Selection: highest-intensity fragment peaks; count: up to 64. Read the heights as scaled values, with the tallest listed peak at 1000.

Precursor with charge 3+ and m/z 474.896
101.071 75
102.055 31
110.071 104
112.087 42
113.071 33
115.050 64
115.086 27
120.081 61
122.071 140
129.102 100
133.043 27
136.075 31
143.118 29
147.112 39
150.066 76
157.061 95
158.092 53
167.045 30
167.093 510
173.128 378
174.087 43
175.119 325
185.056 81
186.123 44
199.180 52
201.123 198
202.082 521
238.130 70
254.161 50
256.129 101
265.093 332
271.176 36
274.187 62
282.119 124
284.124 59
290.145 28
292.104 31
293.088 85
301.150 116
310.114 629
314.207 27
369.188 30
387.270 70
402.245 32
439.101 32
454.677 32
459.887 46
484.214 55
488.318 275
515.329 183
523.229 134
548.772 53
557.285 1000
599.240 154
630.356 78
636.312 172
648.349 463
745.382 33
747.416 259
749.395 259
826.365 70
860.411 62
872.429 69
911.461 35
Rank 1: H[Carbamidomethyl]DPRDDDLNLR, 40%; else [Carbamidomethyl]-HDPRDDDLNLR, 20%; else HD[Carbamidomethyl]PRDDDLNLR, 15%; else anything else, 25%
Positional isomers that this scan does not fully resolve.
Peak labels for the first candidate: 175.119 [y1] | 402.245 [y3] | 515.329 [y4] | 630.356 [y5] | 745.382 [y6] | 860.411 [y7] | 557.285 [y9^2] | 310.114 [b2] | 454.677 [b7^2] | 158.092 [y1-17] | 271.176 [y2-17] | 548.772 [y9-17^2] | 292.104 [b2-18] | 167.093 [a1] | 282.119 [a2] | 369.188 [internal-DPR] | 484.214 [internal-DPRD] | 599.240 [internal-PRDDD] | 110.071 [Imm-H] | 112.087 [Imm-R-17]

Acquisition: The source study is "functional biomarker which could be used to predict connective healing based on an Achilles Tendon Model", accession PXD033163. The sample was prepared from Homo sapiens. Tendon biopsies from patients with acute Achilles tendon rupture taken during surgical repair were profiled by label-free proteomics to find proteins prognostic of good versus poor 1-year patient-reported and functional outcome. The candidate eEF2 was then studied by gene silencing in fibroblasts. Sample conditions: material: Achilles tendon biopsy; clinical group: acute Achilles tendon rupture; method: C18 nanoLC, Q Exactive HF, data-dependent HCD. Cleaved with trypsin. Fragmentation = HCD.